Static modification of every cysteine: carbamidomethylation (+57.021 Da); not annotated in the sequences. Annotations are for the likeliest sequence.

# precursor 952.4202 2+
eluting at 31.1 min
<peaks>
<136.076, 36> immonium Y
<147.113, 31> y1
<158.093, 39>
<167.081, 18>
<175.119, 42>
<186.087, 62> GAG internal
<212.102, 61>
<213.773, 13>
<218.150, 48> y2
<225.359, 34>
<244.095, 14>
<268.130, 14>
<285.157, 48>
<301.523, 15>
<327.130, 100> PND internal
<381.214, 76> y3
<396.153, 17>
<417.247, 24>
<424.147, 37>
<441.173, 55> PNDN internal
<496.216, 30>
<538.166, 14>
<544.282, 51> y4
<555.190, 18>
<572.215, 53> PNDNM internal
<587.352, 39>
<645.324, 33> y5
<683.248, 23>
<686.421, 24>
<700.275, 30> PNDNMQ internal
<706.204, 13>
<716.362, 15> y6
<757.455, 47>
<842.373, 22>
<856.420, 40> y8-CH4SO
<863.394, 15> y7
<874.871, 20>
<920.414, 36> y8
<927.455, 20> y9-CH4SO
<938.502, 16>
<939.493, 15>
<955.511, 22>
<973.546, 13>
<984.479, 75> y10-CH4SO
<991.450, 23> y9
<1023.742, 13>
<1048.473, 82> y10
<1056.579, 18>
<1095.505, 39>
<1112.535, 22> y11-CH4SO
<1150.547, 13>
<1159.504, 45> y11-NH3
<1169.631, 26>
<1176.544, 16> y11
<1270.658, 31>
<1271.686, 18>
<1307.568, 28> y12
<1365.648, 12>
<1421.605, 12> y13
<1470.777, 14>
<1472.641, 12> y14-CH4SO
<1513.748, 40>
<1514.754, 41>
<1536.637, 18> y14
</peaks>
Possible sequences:
- GVPNDNMQGAGM(ox)ATYYAK, probability 99%
Modified residues: oxidation on M12
Chemical formula: C80H122N22O28S2
Share of listed intensity explained: 52%
Bonds covered: 14 of 17
Precursor neutral mass: 1902.826 Da

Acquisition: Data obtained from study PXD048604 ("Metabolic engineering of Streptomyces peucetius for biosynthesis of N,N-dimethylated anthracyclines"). Species of origin: Streptomyces peucetius subsp. caesius. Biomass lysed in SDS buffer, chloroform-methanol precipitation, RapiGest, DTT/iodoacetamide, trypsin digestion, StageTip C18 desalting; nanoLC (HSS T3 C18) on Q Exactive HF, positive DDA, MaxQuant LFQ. Enzymatic digestion was performed using trypsin. MS/MS on Q Exactive HF, fragmentation by HCD.